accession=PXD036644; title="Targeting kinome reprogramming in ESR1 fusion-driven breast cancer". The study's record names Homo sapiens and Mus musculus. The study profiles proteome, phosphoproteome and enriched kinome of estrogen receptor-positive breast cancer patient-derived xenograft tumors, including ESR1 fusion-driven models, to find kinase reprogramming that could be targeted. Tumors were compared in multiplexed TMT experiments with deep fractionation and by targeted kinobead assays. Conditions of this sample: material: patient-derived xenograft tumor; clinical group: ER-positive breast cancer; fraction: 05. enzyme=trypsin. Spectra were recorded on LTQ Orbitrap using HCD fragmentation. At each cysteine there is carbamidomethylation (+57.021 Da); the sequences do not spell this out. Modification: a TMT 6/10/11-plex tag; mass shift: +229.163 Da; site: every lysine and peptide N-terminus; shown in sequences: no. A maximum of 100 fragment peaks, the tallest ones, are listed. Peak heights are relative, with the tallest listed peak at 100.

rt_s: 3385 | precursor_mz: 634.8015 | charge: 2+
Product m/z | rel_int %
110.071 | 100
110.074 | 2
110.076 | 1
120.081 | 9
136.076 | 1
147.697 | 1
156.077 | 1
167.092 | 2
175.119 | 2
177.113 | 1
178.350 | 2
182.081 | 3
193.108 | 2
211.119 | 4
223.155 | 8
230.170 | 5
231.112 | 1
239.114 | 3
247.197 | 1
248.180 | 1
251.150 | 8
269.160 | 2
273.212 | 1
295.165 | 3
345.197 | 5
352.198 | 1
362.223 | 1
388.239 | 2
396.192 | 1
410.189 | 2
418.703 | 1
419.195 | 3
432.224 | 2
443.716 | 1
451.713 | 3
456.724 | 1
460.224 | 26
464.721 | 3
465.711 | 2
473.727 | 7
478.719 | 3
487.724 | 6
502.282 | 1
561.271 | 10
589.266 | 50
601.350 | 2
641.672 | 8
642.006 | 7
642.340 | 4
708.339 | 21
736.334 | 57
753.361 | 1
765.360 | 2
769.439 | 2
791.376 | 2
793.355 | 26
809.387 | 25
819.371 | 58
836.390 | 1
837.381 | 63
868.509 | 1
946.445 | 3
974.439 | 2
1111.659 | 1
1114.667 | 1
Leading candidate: DDEFTHLY, probability 0.99
PTMs: only the fixed ones; Calculated monoisotopic mass: 1267.5924 Da; Explained intensity: 82%; Backbone bonds with an ion: 7 of 7; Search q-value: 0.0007; Measured neutral mass: 1267.588 Da; Termini: one end was not made by the enzyme; Residues the ladder does not order: none
Matched peaks: 110.07 imm(H), 837.38 b5, 819.37 b5-H2O, 736.33 b4, 589.27 b3, 460.22 b2, 809.39 y6, 708.34 a4, 561.27 a3, 120.08 imm(F), 223.16 int(HL-CO), 251.15 int(HL), 487.72 b6^2+, 345.20 b1, 230.17 cleaved tag, 211.12 int(TH-CO), 182.08 y1, 478.72 b6-H2O^2+, 239.11 int(TH), 295.17 y2, 946.45 a6, 432.22 y3, 791.38 y6-H2O, 974.44 b6, 352.20 int(THL), 396.19 y6-H2O^2+, 136.08 imm(Y)